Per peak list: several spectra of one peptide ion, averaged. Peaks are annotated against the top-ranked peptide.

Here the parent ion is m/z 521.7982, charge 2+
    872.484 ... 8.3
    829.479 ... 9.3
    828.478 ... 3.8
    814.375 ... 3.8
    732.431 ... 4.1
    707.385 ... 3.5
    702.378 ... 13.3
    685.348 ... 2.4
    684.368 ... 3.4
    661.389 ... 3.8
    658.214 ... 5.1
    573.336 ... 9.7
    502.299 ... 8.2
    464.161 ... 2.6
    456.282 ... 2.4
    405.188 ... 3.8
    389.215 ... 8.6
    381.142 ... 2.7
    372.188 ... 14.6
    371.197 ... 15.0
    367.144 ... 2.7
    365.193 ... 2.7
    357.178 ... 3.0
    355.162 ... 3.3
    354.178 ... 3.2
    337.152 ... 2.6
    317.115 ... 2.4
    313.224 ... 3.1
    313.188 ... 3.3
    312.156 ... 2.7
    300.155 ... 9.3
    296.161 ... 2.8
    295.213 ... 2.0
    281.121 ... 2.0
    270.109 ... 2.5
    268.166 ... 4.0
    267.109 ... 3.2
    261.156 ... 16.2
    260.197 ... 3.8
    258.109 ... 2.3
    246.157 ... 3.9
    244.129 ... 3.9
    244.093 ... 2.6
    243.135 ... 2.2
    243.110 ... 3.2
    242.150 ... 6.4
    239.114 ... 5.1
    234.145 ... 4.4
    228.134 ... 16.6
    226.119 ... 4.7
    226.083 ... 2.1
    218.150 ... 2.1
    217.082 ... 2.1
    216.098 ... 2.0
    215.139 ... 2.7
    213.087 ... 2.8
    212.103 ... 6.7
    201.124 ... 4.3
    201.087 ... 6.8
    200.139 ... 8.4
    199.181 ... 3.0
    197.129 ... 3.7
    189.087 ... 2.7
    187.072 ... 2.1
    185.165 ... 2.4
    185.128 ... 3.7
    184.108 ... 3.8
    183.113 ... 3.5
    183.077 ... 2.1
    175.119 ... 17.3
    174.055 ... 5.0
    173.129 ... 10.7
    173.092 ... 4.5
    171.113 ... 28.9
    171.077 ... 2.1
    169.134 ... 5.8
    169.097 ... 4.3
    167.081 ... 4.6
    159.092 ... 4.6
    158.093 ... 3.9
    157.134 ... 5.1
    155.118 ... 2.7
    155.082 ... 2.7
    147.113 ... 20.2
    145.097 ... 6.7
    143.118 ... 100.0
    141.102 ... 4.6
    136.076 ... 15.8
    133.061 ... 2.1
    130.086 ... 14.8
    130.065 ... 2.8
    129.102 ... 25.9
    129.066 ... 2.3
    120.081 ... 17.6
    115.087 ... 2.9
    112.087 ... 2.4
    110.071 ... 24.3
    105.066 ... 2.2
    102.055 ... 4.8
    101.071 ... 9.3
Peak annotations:
147.113	y1
261.156	y2
389.215	y3
502.299	y4
573.336	y5
702.378	y6
872.484	y8
171.113	b2
228.134	b3
129.102	y1-H2O
130.086	y1-NH3
244.129	y2-NH3
372.188	y3-NH3
684.368	y6-H2O
685.348	y6-NH3
143.118	a2
200.139	a3
157.134	int AL-CO
173.092	int EA-CO
183.077	int EA-H2O
185.128	int AL
201.087	int EA
215.139	int IE-CO
242.150	int LQ
243.110	int QN
243.135	int IE
300.155	int GIE
313.188	int ALQ
371.197	int GIEA
101.071	imm. Q
102.055	imm. E
Top hit: GIGIEALQNK
ID confidence: confident
Formula: C45H79N13O15; Monoisotopic mass: 1041.5819 Da; Source protein: PTS system galactitol-specific EIIB component (gatB, P37188); Residues: 78-87; Order not shown by the fragments: G1-I2

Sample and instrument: Origin (species): Escherichia coli. MS/MS fragmentation: HCD.